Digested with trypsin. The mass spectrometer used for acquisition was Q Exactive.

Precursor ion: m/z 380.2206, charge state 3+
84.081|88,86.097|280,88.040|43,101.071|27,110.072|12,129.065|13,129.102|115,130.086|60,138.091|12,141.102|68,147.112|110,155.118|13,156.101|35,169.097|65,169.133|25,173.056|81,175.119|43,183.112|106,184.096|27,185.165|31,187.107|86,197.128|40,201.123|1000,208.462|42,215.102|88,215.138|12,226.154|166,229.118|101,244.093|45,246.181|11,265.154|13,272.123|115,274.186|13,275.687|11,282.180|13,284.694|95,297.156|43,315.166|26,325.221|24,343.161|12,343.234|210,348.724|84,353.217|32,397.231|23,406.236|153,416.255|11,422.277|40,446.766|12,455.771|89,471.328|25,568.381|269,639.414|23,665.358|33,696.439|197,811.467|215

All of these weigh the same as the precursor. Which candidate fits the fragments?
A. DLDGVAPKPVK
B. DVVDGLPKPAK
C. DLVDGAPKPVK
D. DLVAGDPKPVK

Answer: C (DLVDGAPKPVK).

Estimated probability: 99%
Annotation: 84.081 Imm-K-17, 86.097 Imm-L/I, 88.040 a1, 101.071 internal GA-28, 129.065 internal GA, 129.102 y1-18, 130.086 y1-17, 141.102 internal AP-28, 147.112 y1, 169.097 internal AP, 169.133 internal PV-28, 173.056 internal DG, 187.107 internal VD-28, 197.128 internal PV, 201.123 a2, 215.102 internal VD, 226.154 internal PK, 229.118 b2, 244.093 internal DGA, 246.181 y2, 272.123 internal VDG, 284.694 y5(2+), 325.221 y3-18, 343.161 internal VDGA, 343.234 y3, 348.724 y7(2+), 397.231 y8-18(2+), 406.236 y8(2+), 422.277 internal PKPV, 446.766 y9-18(2+), 455.771 y9(2+), 471.328 y4, 568.381 y5, 639.414 y6, 696.439 y7, 811.467 y8